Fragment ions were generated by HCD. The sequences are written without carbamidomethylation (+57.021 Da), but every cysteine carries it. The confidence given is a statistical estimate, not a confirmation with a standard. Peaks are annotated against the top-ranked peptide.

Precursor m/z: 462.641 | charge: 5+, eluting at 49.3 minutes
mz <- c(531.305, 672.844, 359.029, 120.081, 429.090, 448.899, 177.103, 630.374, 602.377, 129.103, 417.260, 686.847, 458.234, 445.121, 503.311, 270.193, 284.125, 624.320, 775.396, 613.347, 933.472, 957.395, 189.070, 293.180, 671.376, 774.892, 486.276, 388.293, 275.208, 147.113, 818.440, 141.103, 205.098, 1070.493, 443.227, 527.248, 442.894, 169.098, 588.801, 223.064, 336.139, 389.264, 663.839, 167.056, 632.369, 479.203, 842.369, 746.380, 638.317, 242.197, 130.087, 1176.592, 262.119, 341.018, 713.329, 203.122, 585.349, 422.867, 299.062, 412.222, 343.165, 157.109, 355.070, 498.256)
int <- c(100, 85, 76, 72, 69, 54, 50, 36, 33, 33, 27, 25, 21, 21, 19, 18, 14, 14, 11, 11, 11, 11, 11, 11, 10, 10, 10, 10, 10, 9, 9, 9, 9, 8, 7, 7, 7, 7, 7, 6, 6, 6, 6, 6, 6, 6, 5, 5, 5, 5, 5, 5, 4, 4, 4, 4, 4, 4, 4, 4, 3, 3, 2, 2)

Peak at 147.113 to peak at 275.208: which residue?
Here the gap is 128.095, a match for lysine (K) with its residue mass of 128.095.

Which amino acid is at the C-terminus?
Lysine (K).

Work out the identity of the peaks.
{"y1": 147.113, "y2": 275.208, "y3": 388.293, "y5": 632.369, "y7": 933.472, "y9": 1176.592, "y9^2": 588.801, "y10^2": 624.320, "y11^2": 672.844, "y11^3": 448.899, "y13^2": 774.892, "b2": 270.193, "b3": 417.260, "b4": 531.305, "b5": 630.374, "b7": 818.440, "b13^2": 746.380, "y1-H2O": 129.103, "y1-NH3": 130.087, "y7-H2O^2": 458.234, "y11-H2O^2": 663.839, "b5-NH3": 613.347, "a2": 242.197, "a3": 389.264, "a4": 503.311, "a5": 602.377, "int PA-CO": 141.103, "int PA": 169.098, "int GF-CO": 177.103, "int MG": 189.070, "int GF": 205.098, "int FN": 262.119, "int PAD": 284.125, "int MGF": 336.139, "int PADK": 412.222, "int PADKD": 527.248, "int PADKDW": 713.329, "imm(F)": 120.081, "y13^2+i": 775.396}

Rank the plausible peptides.
RIFNVMGFPADKDWEDIKK - firm

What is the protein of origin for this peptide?
Cyclin-dependent kinase 8 (CDK8, P49336), residues 254 to 272.